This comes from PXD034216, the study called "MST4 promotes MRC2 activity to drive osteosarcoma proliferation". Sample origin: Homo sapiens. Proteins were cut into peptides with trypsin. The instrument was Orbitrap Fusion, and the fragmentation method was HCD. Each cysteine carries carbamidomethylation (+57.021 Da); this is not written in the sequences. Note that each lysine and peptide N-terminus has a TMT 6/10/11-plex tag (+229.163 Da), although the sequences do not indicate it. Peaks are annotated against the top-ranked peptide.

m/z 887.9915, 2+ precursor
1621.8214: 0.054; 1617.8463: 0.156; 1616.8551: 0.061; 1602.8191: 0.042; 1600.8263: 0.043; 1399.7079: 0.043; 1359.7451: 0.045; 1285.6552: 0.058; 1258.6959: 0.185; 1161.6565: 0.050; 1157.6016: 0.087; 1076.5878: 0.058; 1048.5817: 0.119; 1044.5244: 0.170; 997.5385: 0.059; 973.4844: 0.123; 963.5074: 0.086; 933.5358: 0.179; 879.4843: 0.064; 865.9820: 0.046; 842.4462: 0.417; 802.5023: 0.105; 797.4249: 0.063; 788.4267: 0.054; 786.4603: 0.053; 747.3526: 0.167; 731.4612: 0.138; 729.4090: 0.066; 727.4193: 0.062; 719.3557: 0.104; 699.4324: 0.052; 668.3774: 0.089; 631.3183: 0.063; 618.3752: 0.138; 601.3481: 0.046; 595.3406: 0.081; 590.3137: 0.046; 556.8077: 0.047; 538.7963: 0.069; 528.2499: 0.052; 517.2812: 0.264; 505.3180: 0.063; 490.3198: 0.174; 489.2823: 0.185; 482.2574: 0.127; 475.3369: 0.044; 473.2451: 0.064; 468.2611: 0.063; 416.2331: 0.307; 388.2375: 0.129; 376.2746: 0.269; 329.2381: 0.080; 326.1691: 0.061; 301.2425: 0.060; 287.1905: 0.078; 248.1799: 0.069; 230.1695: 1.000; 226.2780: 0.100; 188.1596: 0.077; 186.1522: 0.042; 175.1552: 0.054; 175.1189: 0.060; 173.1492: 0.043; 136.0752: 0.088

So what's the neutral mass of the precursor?
First m/z − 1.00728, then × 2: 1773.968 Da.

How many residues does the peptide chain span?
12 residues long.

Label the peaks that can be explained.
y1	376.2746
y2	490.3198
y3	618.3752
y4	731.4612
y5	802.5023
y6	933.5358
y8	1161.6565
y9	1258.6959
y10	1359.7451
b1	287.1905
b2	416.2331
b3	517.2812
b5	727.4193
b6	842.4462
b7	973.4844
b8	1044.5244
b9	1157.6016
b10	1285.6552
b11	1399.7079
y3-NH3	601.3481
a2	388.2375
a3	489.2823
precursor-NH3++	879.4843
internal PLD	326.1691
internal PLDMA	528.2499
whole tag	230.1695

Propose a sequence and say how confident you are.
1) GETPLDMALQNK (prob. 0.99)